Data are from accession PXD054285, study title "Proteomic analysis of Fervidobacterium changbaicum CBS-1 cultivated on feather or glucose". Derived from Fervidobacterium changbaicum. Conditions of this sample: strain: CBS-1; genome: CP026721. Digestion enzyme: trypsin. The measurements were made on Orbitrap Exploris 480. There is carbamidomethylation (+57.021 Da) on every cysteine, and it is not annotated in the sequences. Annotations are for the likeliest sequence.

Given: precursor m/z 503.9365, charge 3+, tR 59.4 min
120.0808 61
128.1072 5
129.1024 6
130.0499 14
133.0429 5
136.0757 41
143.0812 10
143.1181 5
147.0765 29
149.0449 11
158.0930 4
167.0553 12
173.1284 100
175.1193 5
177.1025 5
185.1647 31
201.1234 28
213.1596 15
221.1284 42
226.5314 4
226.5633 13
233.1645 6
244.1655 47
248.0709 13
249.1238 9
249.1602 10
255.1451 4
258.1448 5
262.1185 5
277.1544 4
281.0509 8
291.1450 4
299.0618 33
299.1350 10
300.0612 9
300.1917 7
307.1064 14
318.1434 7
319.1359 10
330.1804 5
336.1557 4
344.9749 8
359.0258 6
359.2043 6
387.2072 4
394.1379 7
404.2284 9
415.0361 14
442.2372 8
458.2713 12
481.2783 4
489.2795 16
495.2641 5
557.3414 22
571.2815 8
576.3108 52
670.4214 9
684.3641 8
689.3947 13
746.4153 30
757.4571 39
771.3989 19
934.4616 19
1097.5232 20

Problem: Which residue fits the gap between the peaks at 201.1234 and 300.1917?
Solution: The residue matching the gap of 99.0683 is valine (V), residue mass 99.0684.

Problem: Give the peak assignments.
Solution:
  442.2372 y4
  571.2815 y5 +E
  684.3641 y6 +L
  771.3989 y7 +S
  934.4616 y8 +Y
  1097.5232 y9 +Y
  201.1234 b2 +SI
  300.1917 b3 +V
  129.1024 y1-H2O
  173.1284 a2
  136.0757 imm Y

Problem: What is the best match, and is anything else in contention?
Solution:
1) SIVIYYSLEGHTK: 0.99
Further peaks fit a co-eluting peptide: TFSIVVSPR, 2+, precursor 503.29. Ions: y1 175.1193, b2 249.1238, b3 336.1557, y3 359.2043, y4 458.2713, y5 557.3414, y6 670.4214, y7 757.4571